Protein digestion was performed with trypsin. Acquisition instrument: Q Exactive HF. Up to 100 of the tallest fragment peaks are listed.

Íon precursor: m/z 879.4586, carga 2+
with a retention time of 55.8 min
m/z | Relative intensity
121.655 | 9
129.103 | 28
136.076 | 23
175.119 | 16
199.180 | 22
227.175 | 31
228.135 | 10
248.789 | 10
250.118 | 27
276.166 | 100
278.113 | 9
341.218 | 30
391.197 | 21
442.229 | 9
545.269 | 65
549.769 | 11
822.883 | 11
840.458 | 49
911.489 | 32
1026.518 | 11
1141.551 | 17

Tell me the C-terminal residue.
Arginine, i.e. R.

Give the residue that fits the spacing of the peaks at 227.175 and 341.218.
The peaks are 114.043 apart, matching asparagine (N) with residue mass 114.043.

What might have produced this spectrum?
LLNYLDDAPVVPGDTR [very strong, 99%]

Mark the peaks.
y1 175.119
y2 276.166
y3 391.197
y5 545.269
y8 840.458
y9 911.489
y10 1026.518
y11 1141.551
b2 227.175
b3 341.218
a2 199.180
internal-LN 228.135
internal-NY-CO 250.118
internal-NY 278.113
imm. Y 136.076

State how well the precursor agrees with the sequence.
Since the calculated m/z is 879.4571, the error works out to +1.8 ppm.